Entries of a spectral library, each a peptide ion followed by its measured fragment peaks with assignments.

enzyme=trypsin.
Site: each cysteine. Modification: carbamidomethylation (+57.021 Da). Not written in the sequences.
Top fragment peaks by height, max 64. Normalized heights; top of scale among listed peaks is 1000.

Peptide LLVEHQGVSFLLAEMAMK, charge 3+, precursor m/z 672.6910
793.39=1000(y_7) 680.32=416(y_6) 1110.57=386(b_10) 1223.68=312(b_11) 963.53=259(b_9)
906.48=257(y_8) 1092.59=243(b_10-H2O) 480.23=208(y_4) 945.52=208(b_9-H2O) 609.28=173(y_5)
876.47=156(b_8) 199.18=135(a_2) 1093.54=105(b_10-NH3) 777.43=105(b_7) 859.46=103(b_8-NH3)
1031.49=88 1789.90=88(y_16) 120.08=87(F immonium) 332.13=87(internal AEM) 349.20=87(y_3)
719.34=87 1111.59=70(b_10 isotope) 278.16=70(y_2) 366.19=70 872.46=70
762.39=69 993.51=69 739.37=68 832.43=64 720.41=57(b_6)
227.18=53(b_2) 357.19=53 494.23=53(internal VEHQ) 510.30=53 569.26=53
592.36=53(b_5) 622.34=53 626.30=53 646.32=53 944.58=53
1018.58=53 1140.55=53(y_10) 1224.72=53 130.09=52(y_1-NH3) 147.11=52(y_1)
503.25=52 917.93=52 1064.57=35 233.14=35 235.11=35(internal SF)
249.10=35 286.12=35 314.19=35 1134.62=35 1142.58=35
1205.64=35(b_11-H2O) 1225.65=35 1245.73=35 1296.73=35 1297.64=35
612.84=29 1512.72=19
Confidence: 0.99

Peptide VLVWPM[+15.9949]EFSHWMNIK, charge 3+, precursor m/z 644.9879
718.34=1000(y_11++) 811.39=579(y_12++) 213.16=435(b_2) 185.16=427 718.82=427
1435.65=291(y_11) 284.12=290 286.15=290 312.22=290 505.29=290(y_4)
647.31=290 686.86=290 691.33=290 774.42=290 828.44=290(y_6)
915.47=290(y_7) 1371.62=290 1574.79=154 861.36=145 861.45=145
1338.68=145 1458.65=145 1536.80=145 1546.61=145
Confidence: 0.99